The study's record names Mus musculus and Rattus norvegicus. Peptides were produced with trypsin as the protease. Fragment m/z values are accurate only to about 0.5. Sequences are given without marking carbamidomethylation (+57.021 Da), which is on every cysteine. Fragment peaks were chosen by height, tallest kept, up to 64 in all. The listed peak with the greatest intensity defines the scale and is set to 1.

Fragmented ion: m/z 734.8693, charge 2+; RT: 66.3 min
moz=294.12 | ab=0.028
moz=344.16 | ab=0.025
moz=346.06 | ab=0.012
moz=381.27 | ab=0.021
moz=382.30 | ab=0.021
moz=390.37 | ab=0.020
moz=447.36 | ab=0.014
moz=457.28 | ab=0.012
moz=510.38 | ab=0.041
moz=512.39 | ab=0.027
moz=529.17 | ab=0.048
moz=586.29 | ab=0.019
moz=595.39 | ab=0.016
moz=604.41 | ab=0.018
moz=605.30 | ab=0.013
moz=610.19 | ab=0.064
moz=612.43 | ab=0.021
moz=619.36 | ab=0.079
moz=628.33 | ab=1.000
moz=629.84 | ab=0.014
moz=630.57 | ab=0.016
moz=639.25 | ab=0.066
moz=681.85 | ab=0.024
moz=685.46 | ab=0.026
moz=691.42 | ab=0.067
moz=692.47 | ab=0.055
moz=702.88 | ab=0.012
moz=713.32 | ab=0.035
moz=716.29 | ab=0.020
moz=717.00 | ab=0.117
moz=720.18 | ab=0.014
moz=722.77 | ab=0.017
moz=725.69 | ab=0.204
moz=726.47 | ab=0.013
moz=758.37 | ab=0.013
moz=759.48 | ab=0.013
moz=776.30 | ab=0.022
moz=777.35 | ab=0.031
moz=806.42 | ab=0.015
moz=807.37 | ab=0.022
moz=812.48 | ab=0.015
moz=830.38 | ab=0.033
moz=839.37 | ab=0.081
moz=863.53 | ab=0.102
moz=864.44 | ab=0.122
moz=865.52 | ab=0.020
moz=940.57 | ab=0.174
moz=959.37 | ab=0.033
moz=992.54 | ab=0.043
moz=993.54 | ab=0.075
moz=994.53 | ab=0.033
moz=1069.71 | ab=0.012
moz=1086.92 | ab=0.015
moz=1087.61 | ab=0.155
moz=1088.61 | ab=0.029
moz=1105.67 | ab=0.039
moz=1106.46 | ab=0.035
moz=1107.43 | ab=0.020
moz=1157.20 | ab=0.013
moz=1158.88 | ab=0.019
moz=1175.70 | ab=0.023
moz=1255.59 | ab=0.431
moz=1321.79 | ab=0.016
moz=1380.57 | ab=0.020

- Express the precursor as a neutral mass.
  1467.724 Da; that is (m/z − 1.00728) times 2.

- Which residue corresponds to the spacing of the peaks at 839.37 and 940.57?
  The gap amounts to 101.20; the matching residue is threonine (T) at residue mass 101.05.

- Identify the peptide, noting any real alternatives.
  VNPAFTTVEESFK (confidence 99%)

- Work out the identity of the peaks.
  381.27 = y3+; 510.38 = y4+; 512.39 = b5-NH3+; 529.17 = b5+; 612.43 = b6-H2O+; 628.33 = y11++; 639.25 = y5+; 685.46 = y12++; 713.32 = b7-H2O+; 725.69 = precursor-H2O++; 830.38 = b8+; 839.37 = y7+; 940.57 = y8+; 959.37 = b9+; 1087.61 = y9+; 1175.70 = b11+; 1255.59 = y11+

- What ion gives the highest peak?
  The peak at m/z 628.33 comes from y11++, that is, the last 11 residues (PAFTTVEESFK), charge 2+.